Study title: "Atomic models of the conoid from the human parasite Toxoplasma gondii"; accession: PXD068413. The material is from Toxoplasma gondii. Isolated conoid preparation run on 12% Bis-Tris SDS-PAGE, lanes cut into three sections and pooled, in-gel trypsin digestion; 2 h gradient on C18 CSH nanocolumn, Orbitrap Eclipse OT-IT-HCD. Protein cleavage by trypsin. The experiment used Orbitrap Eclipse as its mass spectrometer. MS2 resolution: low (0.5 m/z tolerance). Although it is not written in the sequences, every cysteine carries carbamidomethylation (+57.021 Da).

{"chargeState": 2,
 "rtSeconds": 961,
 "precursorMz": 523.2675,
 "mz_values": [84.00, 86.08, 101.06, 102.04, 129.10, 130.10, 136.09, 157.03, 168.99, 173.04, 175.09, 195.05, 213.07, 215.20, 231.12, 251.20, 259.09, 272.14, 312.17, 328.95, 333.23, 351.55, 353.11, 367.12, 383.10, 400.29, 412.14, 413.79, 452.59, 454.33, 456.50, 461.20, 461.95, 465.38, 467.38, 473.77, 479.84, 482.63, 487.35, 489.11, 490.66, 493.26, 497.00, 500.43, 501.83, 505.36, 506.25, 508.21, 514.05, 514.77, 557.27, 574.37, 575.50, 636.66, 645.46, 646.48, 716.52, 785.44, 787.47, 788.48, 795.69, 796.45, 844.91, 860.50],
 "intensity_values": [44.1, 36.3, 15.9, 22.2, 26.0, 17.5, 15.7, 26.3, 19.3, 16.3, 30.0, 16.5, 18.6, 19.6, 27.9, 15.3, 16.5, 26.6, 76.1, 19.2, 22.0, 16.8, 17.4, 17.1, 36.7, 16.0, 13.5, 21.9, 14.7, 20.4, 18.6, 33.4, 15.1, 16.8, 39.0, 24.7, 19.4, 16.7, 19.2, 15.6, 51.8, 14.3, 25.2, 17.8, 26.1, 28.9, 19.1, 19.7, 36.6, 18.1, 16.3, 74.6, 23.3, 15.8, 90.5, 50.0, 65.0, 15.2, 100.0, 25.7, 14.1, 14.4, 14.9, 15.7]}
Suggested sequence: EEAAALQSAR
Posterior probability: 0.99
Elemental formula: C42H72N14O17
Calculated monoisotopic mass: 1044.5200 Da
Precursor error: +0.4 ppm
Intensity explained: 45%
Bonds covered: 7 of 9
Observed mass: 1044.520 Da
Order taken from the database: S8-A9
Annotated peaks:
787.47 → y8+
645.46 → y6+
312.17 → b3-H2O+
574.37 → y5+
716.52 → y7+
646.48 → y6+ M+1
383.10 → b4-H2O+
514.05 → parent-H2O++
86.08 → L/I immonium
461.20 → y4+
175.09 → y1+
231.12 → a2+
788.48 → y8+ M+1
575.50 → y5+ M+1
102.04 → a1+
333.23 → y3+
259.09 → b2+